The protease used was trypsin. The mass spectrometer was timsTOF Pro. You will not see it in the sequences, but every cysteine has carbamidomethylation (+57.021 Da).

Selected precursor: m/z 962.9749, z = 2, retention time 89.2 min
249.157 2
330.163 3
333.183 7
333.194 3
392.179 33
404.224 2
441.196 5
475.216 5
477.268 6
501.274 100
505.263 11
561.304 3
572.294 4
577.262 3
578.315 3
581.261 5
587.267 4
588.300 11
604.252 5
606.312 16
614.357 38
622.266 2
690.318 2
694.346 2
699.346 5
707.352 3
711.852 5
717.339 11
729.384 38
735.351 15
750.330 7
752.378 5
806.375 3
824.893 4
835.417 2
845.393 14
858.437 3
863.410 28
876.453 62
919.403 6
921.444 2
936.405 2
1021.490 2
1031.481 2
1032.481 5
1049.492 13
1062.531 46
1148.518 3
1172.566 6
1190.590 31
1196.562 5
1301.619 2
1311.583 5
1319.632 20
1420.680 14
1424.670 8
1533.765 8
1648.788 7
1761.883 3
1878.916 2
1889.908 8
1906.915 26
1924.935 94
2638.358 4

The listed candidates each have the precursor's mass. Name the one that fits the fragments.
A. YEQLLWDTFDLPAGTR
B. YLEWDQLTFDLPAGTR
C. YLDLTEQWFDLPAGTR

Choose C, YLDLTEQWFDLPAGTR. b and y ions matched to peaks: 11 for A, 13 for B and 23 for C.

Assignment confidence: high, 99%
Labelled peaks: a(2)+ at 249.157; int(DLT) at 330.163; y(3)+ at 333.183; b(3)+ at 392.179; y(4)+ at 404.224; a(4)+ at 477.268; y(5)+ at 501.274; b(4)+ at 505.263; a(5)+ at 578.315; b(5)-H2O+ at 588.300; b(5)+ at 606.312; y(6)+ at 614.357; b(6)-H2O+ at 717.339; y(7)+ at 729.384; b(6)+ at 735.351; y(14)++ at 824.893; a(7)+ at 835.417; b(7)-H2O+ at 845.393; y(8)-H2O+ at 858.437; b(7)+ at 863.410; y(8)+ at 876.453; a(8)+ at 1021.490; b(8)-H2O+ at 1031.481; b(8)+ at 1049.492; y(9)+ at 1062.531; y(10)-H2O+ at 1172.566; y(10)+ at 1190.590; b(9)+ at 1196.562; y(11)-H2O+ at 1301.619; b(10)+ at 1311.583; y(11)+ at 1319.632; y(12)+ at 1420.680; b(11)+ at 1424.670; y(13)+ at 1533.765; y(14)+ at 1648.788; y(15)+ at 1761.883; precursor+ at 1924.935